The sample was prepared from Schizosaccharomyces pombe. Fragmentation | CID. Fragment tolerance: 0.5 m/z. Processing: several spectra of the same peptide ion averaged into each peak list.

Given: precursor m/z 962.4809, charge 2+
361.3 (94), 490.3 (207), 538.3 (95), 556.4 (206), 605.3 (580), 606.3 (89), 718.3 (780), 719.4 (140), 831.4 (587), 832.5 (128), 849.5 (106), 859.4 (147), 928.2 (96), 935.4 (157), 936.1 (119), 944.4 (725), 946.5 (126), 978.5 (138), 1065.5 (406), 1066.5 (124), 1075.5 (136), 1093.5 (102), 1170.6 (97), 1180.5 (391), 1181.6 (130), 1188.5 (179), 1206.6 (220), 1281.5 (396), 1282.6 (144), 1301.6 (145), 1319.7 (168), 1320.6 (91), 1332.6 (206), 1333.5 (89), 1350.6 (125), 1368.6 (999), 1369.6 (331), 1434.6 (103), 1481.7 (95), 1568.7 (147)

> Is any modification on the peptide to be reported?
No, nothing to report.

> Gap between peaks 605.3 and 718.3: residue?
Measured gap 113.0 versus residue mass 113.1: a match to leucine or isoleucine (L/I).

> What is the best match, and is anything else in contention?
1) ILESLSTDSFILDEADR, confident

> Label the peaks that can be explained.
y3 (361.3) | y4 (490.3) | b5-H2O (538.3) | b5 (556.4) | y5 (605.3) | y5 isotope (606.3) | y6 (718.3) | y6 isotope (719.4) | y7 (831.4) | y7 isotope (832.5) | y15++ (849.5) | b8 (859.4) | b9 (946.5) | y8 (978.5) | y9 (1065.5) | y9 isotope (1066.5) | b10-H2O (1075.5) | b10 (1093.5) | y10 (1180.5) | y10 isotope (1181.6) | b11-H2O (1188.5) | b11 (1206.6) | y11 (1281.5) | y11 isotope (1282.6) | b12-H2O (1301.6) | b12 (1319.7) | b12 isotope (1320.6) | y12-H2O (1350.6) | y12 (1368.6) | y12 isotope (1369.6) | b13 (1434.6) | y13 (1481.7) | y14 (1568.7)

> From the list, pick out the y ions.
y3, y4, y5, y6, y7, y8, y9, y10, y11, y12, y13, y14 and y15.